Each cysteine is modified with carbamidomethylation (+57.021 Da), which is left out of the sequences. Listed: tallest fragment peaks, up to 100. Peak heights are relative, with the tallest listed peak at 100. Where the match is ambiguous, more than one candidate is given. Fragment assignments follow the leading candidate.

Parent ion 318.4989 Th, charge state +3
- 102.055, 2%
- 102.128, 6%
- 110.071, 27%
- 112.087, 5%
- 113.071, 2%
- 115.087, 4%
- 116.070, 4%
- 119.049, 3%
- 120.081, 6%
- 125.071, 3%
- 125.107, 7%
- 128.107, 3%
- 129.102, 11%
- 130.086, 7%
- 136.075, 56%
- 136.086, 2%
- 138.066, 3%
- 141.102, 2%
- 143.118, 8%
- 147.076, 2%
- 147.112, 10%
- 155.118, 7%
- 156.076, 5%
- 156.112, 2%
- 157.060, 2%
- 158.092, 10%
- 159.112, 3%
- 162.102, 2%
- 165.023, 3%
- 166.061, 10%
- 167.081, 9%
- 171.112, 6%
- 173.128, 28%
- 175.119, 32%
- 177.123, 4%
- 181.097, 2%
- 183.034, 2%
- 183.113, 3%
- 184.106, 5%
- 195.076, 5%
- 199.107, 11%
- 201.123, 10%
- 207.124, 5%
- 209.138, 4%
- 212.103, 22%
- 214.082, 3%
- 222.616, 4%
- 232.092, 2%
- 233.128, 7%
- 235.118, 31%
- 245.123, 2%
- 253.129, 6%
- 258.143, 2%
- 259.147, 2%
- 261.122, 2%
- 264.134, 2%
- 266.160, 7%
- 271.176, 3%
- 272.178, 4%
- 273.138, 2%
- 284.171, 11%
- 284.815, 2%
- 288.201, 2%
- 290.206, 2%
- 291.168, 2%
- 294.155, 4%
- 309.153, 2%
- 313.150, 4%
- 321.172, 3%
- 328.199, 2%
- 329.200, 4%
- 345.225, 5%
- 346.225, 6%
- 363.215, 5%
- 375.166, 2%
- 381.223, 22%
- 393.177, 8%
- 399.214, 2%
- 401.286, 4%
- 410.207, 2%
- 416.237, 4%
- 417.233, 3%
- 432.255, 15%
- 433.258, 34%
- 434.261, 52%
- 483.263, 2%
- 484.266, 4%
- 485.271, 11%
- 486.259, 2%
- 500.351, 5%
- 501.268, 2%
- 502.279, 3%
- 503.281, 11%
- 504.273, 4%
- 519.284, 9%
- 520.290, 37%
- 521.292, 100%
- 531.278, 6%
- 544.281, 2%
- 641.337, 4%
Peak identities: 147.112: y1, 284.171: y2, 381.223: y3, 544.281: y4, 641.337: y5, 321.172: y5^2+, 284.815: y7^3+, 199.107: b2, 313.150: b3, 410.207: b4, 129.102: y1-H2O, 130.086: y1-NH3, 266.160: y2-H2O, 363.215: y3-H2O, 264.134: y4-NH3^2+, 181.097: b2-H2O, 393.177: b4-NH3, 171.112: a2, 309.153: internal PNP, 375.166: internal NPY, 110.071: imm(H), 136.075: imm(Y)
Proposed sequence: TPNPYPHK
Assignment confidence: almost certain
Mods: none
Intensity explained: 24%
Order taken from the database: none

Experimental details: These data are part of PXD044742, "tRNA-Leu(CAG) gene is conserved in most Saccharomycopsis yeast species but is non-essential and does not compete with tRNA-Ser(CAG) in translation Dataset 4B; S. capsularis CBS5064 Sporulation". The sample is from Saccharomycopsis capsularis. The study asks whether the conserved tRNA-Leu(CAG) gene of Saccharomycopsis yeasts causes CUG codons to be read as leucine as well as serine, particularly in meiosis and sporulation genes. This dataset holds shotgun proteomics of sporulating Saccharomycopsis capsularis strain CBS 5064 cultures, searched for CUG-site amino acid identity. Sample details: strain: CBS 5064; material: cells; treatment: sporulation conditions; medium: YM agar; time: 24 days at 25 °C. The sample was digested using trypsin. Setup: Q Exactive, HCD.